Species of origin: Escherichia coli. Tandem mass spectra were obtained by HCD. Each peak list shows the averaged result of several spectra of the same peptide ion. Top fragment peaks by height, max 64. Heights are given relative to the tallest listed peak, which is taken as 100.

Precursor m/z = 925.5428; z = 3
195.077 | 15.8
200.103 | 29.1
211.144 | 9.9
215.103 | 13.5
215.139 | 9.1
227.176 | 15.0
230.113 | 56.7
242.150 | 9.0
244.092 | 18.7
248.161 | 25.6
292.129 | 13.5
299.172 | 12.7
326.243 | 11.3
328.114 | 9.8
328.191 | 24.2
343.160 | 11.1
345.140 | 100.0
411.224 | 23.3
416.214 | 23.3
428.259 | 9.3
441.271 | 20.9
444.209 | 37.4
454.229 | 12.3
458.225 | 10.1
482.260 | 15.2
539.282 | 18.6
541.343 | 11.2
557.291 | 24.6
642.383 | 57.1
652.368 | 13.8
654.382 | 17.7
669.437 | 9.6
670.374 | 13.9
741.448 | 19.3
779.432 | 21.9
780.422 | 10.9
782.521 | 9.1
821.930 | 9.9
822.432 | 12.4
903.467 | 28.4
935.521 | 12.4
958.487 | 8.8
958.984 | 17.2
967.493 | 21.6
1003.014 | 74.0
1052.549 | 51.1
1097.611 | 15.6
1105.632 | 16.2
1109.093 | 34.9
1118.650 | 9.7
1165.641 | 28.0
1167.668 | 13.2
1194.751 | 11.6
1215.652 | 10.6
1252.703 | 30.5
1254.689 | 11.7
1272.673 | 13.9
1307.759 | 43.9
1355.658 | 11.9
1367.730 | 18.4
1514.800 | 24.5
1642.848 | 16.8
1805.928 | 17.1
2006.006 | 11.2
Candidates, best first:
#1 AQQIVDATDKLAVNIGLEILKLVPGR [0.90]
Calculated monoisotopic mass: 2773.6066 Da
Intensity explained: 6%
Bond coverage: 6 of 25
From protein: Transaldolase B (talB, P0A870)
Protein positions: 67-92
Taxon: Escherichia coli
Fragment annotation: 428.259 [y4+], 541.343 [y5+], 669.437 [y6+], 782.521 [y7+], 1194.751 [y11+], 200.103 [b2+]